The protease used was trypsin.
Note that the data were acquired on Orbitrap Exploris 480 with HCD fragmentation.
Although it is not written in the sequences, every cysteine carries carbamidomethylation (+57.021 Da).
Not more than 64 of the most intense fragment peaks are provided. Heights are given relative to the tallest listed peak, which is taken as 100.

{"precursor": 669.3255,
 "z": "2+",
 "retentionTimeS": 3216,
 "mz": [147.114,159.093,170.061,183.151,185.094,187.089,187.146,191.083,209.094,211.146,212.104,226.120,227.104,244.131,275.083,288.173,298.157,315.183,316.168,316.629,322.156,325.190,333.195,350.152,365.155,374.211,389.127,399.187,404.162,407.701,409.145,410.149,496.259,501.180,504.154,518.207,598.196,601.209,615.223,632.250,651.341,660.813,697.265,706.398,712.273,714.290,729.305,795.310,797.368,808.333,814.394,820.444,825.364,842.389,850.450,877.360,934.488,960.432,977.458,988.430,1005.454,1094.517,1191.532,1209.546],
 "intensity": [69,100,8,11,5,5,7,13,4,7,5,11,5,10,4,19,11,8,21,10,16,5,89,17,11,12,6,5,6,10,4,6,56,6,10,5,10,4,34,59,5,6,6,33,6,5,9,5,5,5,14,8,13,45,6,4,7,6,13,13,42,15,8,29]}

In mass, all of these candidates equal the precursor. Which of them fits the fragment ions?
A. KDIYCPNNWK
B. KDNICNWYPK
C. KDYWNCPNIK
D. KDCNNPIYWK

KDCNNPIYWK (D). Count the b and y ions that match: 7 for A, 5 for B, 6 for C and 18 for D.

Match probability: 99%
Explained peaks:
ion	m/z
imm. W	159.093
y2	333.195
y1	147.114
b5	632.250
y3	496.259
b7	842.389
b8	1005.454
b5-NH3	615.223
y5	706.398
y9	1209.546
y2-NH3	316.168
int(YW)	350.152
int(YW-CO)	322.156
y8	1094.517
a7	814.394
a8	977.458
b7-NH3	825.364
b8-NH3	988.430
int(PIY)	374.211
int(PI-CO)	183.151
b6^2	365.155
b2-H2O	226.120
b5^2	316.629
b2	244.131
int(DCNN)	504.154
b6	729.305
b9	1191.532
y6	820.444
y2-H2O	315.183
y7	934.488
int(PI)	211.146
parent-NH3^2	660.813
b4-NH3	501.180
int(CNN)	389.127
b6-NH3	712.273
b3	404.162
int(NPI)	325.190
b2-NH3	227.104
int(NP)	212.104
b4	518.207
int(CN)	275.083